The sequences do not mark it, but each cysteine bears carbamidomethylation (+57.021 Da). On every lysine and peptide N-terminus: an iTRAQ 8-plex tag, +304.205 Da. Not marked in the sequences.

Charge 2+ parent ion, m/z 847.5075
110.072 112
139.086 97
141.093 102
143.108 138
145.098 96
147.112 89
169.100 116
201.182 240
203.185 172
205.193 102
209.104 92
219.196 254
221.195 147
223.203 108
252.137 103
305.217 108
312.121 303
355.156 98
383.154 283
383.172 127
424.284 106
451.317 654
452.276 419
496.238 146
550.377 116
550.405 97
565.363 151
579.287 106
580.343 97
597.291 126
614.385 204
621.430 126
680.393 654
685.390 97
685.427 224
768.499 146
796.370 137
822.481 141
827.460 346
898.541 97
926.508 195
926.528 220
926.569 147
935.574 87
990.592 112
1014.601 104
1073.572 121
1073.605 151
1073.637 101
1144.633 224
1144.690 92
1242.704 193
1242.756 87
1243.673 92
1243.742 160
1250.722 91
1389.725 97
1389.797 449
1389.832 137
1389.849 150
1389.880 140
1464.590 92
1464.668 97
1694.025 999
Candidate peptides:
1. FLDFVFAVK: 99%
Modified residues: only the fixed ones; Theoretical neutral mass: 1693.0064 Da; Precursor error: -3.5 ppm; Cleavages seen: 8 of 8; Protein match: Lysosome-associated membrane glycoprotein 2 (LAMP2, A0ABI7VVB5); Position in protein: 340-348; Measured neutral mass: 1693.000 Da; Order not fixed by the main ion series: none
Interpreted peaks:
110.072 112 ?
139.086 97 ?
141.093 102 ?
143.108 138 ?
145.098 96 ?
147.112 89 ?
169.100 116 ?
201.182 240 ?
203.185 172 ?
205.193 102 ?
209.104 92 ?
219.196 254 ?
221.195 147 ?
223.203 108 ?
252.137 103 ?
305.217 108 ?
312.121 303 ?
355.156 98 ?
383.154 283 ?
383.172 127 ?
424.284 106 a1
451.317 654 y1
452.276 419 b1
496.238 146 ?
550.377 116 y2
550.405 97 ?
565.363 151 b2
579.287 106 ?
580.343 97 ?
597.291 126 ?
614.385 204 ?
621.430 126 y3
680.393 654 b3
685.390 97 ?
685.427 224 ?
768.499 146 y4
796.370 137 ?
822.481 141 ?
827.460 346 b4
898.541 97 ?
926.508 195 ?
926.528 220 b5
926.569 147 ?
935.574 87 ?
990.592 112 ?
1014.601 104 ?
1073.572 121 ?
1073.605 151 b6
1073.637 101 ?
1144.633 224 b7
1144.690 92 ?
1242.704 193 ?
1242.756 87 y8
1243.673 92 ?
1243.742 160 ?
1250.722 91 ?
1389.725 97 ?
1389.797 449 ?
1389.832 137 ?
1389.849 150 ?
1389.880 140 ?
1464.590 92 ?
1464.668 97 ?
1694.025 999 ?

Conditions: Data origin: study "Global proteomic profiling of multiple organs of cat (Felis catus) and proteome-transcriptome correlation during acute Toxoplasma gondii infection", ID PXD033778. Species sampled: Felis catus. Sample details: time: 7 days post-infection. The protease used was trypsin. Spectra from TripleTOF 5600.